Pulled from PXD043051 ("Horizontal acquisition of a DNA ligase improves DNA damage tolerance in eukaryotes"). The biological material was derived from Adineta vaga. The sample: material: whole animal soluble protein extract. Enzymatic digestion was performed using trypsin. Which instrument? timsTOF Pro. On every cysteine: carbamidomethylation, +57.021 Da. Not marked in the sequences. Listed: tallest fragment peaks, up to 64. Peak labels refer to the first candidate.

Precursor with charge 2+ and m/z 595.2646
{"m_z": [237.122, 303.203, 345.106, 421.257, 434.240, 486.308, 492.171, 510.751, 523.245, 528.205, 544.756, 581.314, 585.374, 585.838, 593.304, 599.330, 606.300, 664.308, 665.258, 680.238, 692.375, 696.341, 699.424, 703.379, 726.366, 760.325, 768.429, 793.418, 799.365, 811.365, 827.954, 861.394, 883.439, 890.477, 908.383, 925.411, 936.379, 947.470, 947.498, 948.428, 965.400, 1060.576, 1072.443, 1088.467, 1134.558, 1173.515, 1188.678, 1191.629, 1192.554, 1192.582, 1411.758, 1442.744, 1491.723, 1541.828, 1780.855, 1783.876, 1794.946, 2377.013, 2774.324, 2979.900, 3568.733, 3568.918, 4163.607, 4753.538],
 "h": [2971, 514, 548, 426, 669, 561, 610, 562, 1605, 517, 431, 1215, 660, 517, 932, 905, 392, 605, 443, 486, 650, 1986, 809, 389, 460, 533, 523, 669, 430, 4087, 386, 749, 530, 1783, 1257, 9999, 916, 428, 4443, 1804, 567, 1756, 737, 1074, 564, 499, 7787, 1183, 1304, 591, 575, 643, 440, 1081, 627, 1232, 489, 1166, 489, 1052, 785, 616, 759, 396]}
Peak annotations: y3 +GVK 303.203, y4 +M 434.240, y5 +F 581.314, y6 +D 696.341, y7 +D 811.365, y8 +N 925.411, y9 +Y 1088.467, y8-NH3 908.383, a2 237.122, int. NDD 345.106, int. NDDF 492.171
Rank 1: TYNDDFMGVK
ID confidence: 99%
Not ruled out: nothing close
Backbone bonds with an ion: 7 of 9
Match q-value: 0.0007
Neutral mass: 1188.515 Da
Order not shown by the fragments: G8-K10
Probably mixed in: KLGPTVGDVFR (2+), giving y3 421.257, y5 593.304, y6 692.375, b8 768.429, y7 793.418, y8 890.477, y9 947.498, y10 1060.576